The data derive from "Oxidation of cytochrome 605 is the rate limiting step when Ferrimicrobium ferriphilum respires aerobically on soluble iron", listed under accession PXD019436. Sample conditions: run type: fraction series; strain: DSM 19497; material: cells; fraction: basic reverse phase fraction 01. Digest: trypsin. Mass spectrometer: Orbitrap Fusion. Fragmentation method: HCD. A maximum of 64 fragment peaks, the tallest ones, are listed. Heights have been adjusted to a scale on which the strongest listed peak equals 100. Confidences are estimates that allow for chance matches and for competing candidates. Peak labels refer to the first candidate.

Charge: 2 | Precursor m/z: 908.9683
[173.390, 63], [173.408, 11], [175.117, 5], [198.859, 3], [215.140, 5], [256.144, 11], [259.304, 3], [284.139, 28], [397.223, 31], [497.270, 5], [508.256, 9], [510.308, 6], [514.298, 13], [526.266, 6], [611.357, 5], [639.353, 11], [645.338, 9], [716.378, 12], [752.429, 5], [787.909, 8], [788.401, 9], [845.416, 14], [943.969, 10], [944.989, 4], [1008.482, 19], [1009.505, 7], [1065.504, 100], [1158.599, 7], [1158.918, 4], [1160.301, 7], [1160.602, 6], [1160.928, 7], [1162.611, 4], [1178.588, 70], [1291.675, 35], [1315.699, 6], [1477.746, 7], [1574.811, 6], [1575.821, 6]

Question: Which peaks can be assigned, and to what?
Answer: 1065.504: y9, 1178.588: y10, 1291.675: y11, 397.223: internal-LPW, 284.139: internal-PW, 1008.482: y8, 845.416: y7, 514.298: y4, 716.378: y6, 256.144: internal-PW-28, 639.353: b5, 508.256: b4-18, 645.338: y5, 787.909: y13^2, 1477.746: y12, 1575.821: y13 M+1, 510.308: internal-LPWL, 1574.811: y13, 526.266: b4, 215.140: a2, 175.117: y1, 611.357: a5, 497.270: y4-17, 752.429: b6

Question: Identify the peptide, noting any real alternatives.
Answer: ELPWLIGYEAMPLER - 99%

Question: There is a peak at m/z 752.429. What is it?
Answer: The annotation at m/z 752.429 is b6, which stands for the first 6 residues (ELPWLI), charge 1+.

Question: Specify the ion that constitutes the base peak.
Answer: m/z 1065.504: y9, the last 9 residues (GYEAMPLER), charge 1+.

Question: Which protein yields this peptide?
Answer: Putative peptidase (FEAC_01050, A0A0D8FXW7), residues 37 to 51.